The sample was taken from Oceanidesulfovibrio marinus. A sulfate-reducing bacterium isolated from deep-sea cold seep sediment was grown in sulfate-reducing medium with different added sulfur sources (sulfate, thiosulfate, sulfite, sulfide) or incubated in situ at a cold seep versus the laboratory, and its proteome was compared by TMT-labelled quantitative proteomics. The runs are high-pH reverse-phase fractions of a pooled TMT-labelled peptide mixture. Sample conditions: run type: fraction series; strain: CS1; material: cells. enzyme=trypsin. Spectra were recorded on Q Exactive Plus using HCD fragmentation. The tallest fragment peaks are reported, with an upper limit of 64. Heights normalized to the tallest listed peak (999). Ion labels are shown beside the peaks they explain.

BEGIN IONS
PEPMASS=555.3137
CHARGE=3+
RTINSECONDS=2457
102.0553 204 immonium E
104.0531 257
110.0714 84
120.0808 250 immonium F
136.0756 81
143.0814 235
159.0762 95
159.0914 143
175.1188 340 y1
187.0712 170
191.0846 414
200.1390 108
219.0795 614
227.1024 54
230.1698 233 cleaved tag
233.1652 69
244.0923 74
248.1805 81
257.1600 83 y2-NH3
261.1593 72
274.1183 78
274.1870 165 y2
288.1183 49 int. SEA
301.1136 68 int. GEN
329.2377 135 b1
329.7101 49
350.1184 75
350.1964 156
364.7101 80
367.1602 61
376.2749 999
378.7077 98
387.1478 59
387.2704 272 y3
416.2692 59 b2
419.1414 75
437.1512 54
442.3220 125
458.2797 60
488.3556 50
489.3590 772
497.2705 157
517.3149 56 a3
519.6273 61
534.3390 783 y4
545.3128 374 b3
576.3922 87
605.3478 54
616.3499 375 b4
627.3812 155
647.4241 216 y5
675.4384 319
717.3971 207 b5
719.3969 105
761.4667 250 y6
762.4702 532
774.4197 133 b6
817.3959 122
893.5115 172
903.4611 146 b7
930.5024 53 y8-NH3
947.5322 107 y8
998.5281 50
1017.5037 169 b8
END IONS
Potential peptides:
1) [TMT6plex]-VSEATGENIFIVR, probability 99%
Molecular formula: C71[13C]4H123N18[15N]O23; Share of listed intensity explained: 40%; Bond coverage: 12 of 12; Organism: Oceanidesulfovibrio marinus; Precursor neutral mass: 1662.919 Da; Peptide ends: one end was not made by the enzyme